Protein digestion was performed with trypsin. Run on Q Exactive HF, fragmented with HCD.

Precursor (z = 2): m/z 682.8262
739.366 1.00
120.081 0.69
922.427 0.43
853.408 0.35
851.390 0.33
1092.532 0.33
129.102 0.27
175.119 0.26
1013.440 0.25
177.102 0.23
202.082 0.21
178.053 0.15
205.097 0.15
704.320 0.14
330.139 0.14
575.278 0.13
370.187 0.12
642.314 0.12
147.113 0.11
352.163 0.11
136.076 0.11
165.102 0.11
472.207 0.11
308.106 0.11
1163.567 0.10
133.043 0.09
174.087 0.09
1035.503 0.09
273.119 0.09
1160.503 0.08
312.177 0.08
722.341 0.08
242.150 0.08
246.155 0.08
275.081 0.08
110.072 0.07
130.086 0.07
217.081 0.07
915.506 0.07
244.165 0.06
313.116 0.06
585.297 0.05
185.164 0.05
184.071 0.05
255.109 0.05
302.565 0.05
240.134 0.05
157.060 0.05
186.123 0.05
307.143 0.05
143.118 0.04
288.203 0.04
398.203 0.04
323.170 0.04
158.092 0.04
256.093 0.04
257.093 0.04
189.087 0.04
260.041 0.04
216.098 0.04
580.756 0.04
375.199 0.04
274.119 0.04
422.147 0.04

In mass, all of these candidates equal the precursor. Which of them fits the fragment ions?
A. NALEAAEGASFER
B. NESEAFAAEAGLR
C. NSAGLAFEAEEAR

Option C. Counting the matched b and y ions gives 1 for A, 2 for B and 13 for C.

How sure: 0.99
Fragment assignments:
120.081	imm(F)
158.092	y1-NH3
174.087	a2
175.119	y1
184.071	b2-H2O
202.082	b2
216.098	internal-SAG
242.150	internal-AGL
246.155	y2
255.109	b3-H2O
256.093	b3-NH3
273.119	b3
313.116	b4-NH3
330.139	b4
375.199	y3
575.278	y5
704.320	y6
851.390	y7
922.427	y8
1035.503	y9
1092.532	y10
1163.567	y11